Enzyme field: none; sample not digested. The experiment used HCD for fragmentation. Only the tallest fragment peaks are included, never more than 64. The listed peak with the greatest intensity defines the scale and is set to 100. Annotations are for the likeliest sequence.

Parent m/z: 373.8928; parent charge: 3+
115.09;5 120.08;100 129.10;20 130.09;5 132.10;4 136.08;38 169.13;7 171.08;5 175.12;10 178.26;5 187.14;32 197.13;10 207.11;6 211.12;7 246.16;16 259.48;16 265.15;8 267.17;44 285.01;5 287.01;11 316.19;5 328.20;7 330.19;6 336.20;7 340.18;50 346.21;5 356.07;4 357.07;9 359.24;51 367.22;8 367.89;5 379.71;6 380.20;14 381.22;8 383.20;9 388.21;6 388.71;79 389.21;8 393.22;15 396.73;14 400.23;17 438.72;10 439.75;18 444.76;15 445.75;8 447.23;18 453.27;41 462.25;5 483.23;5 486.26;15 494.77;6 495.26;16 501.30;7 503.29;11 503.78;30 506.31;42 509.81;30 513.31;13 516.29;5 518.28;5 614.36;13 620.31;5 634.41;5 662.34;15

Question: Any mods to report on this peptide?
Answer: Nope.

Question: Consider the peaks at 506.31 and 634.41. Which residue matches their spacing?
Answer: Gap 128.10: lysine (K), residue mass 128.09.

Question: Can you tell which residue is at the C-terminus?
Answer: L/I, leucine or isoleucine.

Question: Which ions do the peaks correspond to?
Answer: [(132.10, "y1"), (359.24, "y3"), (506.31, "y4"), (634.41, "y5"), (453.27, "y7++"), (509.81, "y8++"), (486.26, "b4"), (614.36, "b5"), (381.22, "b6++"), (444.76, "y7-NH3++"), (501.30, "y8-NH3++"), (197.13, "b2-H2O"), (187.14, "a2"), (367.89, "prec-H2O+++"), (400.23, "int. RDK"), (513.31, "int. IRDK"), (120.08, "immonium F")]

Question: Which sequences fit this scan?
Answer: TIRDKFARL
Confidence in the match: firm, 99%

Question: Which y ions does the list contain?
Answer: y1, y3, y4, y5, y7 and y8.

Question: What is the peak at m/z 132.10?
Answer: The m/z 132.10 peak is y1, meaning the last residue (L), charge 1+.